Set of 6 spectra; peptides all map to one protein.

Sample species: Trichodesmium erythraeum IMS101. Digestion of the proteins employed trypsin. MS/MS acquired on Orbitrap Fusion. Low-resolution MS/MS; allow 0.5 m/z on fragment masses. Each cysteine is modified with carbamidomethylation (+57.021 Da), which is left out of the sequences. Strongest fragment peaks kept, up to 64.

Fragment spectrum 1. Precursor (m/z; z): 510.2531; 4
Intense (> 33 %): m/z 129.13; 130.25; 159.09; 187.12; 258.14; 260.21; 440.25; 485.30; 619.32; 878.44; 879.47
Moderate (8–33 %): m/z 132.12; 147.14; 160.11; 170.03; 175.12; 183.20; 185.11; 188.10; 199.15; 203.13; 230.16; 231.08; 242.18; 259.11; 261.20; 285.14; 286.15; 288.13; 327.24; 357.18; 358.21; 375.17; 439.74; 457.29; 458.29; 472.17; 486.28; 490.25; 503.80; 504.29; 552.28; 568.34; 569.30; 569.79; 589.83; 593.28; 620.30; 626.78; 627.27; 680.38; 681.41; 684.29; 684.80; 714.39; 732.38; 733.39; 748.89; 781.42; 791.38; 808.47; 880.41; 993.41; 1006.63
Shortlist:
#1 KAWVWDDSGDPTKYEIK 0.99
Marked peaks: 159.09 [Imm-W], 260.21 [y2], 485.30 [b4], 878.44 [y7], 129.13 [y1-H2O], 879.47 [y7 13C], 147.14 [y1], 486.28 [b4 13C], 569.30 [y10++], 552.28 [y4], 680.38 [y5], 684.80 [y12++], 627.27 [y11++], 993.41 [y8], 781.42 [y6], 183.20 [b2-NH3], 242.18 [y2-H2O]

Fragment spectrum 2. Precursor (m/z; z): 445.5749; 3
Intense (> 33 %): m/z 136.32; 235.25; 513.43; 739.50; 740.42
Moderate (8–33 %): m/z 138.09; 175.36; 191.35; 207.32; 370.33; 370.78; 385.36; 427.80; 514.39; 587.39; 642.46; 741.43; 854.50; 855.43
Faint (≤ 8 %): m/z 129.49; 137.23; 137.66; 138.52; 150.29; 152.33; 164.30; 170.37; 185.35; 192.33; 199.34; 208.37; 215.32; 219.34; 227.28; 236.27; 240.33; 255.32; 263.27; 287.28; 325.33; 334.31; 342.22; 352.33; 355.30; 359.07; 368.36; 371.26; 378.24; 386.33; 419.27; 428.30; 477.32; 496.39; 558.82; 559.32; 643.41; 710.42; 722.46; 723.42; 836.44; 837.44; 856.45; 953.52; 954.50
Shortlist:
#1 FAYVDPEKPLR 0.99
Marked peaks: 739.50 [y6], 740.42 [y6 13C], 136.32 [Imm-Y], 513.43 [y4], 370.33 [y6++], 385.36 [y3], 854.50 [y7], 642.46 [y5], 855.43 [y7 13C], 514.39 [y4 13C], 427.80 [y7++], 175.36 [y1], 722.46 [y6-NH3], 953.52 [y8], 643.41 [y5 13C], 386.33 [y3 13C], 954.50 [y8 13C], 558.82 [y9++], 723.42 [y6-NH3 13C], 496.39 [y4-NH3]

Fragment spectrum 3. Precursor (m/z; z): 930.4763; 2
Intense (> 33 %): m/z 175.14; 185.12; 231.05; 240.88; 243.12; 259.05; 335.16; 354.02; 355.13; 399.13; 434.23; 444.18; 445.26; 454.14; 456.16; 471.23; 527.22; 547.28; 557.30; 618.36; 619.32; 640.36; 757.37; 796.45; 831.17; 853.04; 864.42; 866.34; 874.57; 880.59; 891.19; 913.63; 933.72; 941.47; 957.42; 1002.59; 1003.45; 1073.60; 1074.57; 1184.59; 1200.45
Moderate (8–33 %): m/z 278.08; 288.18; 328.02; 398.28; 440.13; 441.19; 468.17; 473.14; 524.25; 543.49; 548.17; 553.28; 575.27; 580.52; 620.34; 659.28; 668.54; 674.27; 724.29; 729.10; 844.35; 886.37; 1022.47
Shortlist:
#1 EEIESAQAGDIVAIVGMK 0.99
Marked peaks: 434.23 [y4], 259.05 [b2], 618.36 [y6], 335.16 [y3], 1002.59 [y10], 1073.60 [y11], 547.28 [y5], 231.05 [a2], 619.32 [y6 13C], 473.14 [a4 or y9++], 659.28 [b6], 278.08 [y2]

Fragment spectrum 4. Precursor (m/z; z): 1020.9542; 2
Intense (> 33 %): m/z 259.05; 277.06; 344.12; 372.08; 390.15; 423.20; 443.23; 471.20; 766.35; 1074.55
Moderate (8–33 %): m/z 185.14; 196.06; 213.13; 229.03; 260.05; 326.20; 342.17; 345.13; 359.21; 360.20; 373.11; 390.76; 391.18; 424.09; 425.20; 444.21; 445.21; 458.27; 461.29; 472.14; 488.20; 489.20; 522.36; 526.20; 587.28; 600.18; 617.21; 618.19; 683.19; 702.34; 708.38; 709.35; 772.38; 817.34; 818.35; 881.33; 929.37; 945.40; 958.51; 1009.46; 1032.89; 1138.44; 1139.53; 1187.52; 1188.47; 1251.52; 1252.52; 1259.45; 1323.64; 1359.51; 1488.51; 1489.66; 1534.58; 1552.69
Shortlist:
#1 EM(+15.99)LVETAIEQDDEVM(+15.99)EK 0.99
Marked peaks: 372.08 [b3-H2O], 277.06 [b2], 259.05 [b2-H2O], 423.20 [y3], 390.15 [b3], 471.20 [b4-H2O], 766.35 [y6], 373.11 [b3-H2O 13C], 1138.44 [y9], 772.38 [b7-H2O], 522.36 [y4], 1139.53 [y9 13C], 1552.69 [y13], 472.14 [b4-H2O 13C], 489.20 [b4], 600.18 [b5-H2O], 1251.52 [y10], 1009.46 [y8], 881.33 [y7], 461.29 [a4], 424.09 [y3 13C]

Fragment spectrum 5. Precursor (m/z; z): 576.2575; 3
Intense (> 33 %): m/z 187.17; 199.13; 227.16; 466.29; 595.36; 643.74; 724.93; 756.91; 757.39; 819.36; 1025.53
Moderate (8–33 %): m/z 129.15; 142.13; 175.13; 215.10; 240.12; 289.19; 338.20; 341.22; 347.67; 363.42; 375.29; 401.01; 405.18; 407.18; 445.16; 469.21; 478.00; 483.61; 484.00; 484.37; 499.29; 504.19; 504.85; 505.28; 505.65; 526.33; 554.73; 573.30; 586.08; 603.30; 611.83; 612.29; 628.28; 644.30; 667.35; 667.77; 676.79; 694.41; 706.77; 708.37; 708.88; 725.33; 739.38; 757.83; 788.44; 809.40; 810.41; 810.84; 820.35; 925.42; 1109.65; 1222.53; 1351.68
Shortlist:
#1 DVPENM(+15.99)TDDVEKYR 0.99
Marked peaks: 187.17 [a2], 595.36 [y4], 756.91 [y12++], 466.29 [y3], 1025.53 [y8], 643.74 [y10++], 694.41 [y5], 338.20 [y2], 809.40 [y6], 175.13 [y1], 347.67 [y5++], 708.37 [y11++], 405.18 [y6++], 810.41 [y6 13C], 215.10 [b2]

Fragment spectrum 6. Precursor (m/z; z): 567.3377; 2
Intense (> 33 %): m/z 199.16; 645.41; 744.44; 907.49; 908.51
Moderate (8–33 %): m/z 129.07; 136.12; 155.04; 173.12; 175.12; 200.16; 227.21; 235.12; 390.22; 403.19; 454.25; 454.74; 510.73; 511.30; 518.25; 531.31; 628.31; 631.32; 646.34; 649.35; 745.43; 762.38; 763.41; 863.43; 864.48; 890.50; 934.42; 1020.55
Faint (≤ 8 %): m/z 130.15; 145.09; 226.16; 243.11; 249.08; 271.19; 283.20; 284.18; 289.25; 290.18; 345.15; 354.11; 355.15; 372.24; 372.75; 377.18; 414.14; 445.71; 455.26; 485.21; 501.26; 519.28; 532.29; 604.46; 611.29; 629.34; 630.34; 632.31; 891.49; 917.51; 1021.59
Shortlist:
#1 IIYVNKLDR 0.99
Marked peaks: 907.49 [y7], 908.51 [y7 13C], 645.41 [y5], 199.16 [a2], 744.44 [y6], 227.21 [b2], 175.12 [y1], 454.25 [y7++], 390.22 [b3], 136.12 [Imm-Y], 745.43 [y6 13C], 646.34 [y5 13C], 531.31 [y4], 403.19 [y3], 890.50 [y7-NH3], 1020.55 [y8], 510.73 [y8++], 628.31 [y5-NH3], 372.24 [b3-H2O], 372.75 [y6++], 1021.59 [y8 13C], 290.18 [y2], 532.29 [y4 13C]

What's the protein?
Elongation factor G 2 (fusA2, Q10W80).

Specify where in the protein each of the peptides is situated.
IIYVNKLDR (129-137), KAWVWDDSGDPTKYEIK (180-196), DVPENMTDDVEKYR (197-210), EMLVETAIEQDDEVMEK (211-227), FAYVDPEKPLR (299-309), EEIESAQAGDIVAIVGMK (362-379).

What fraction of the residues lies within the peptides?
86 of its 697 residues (12%).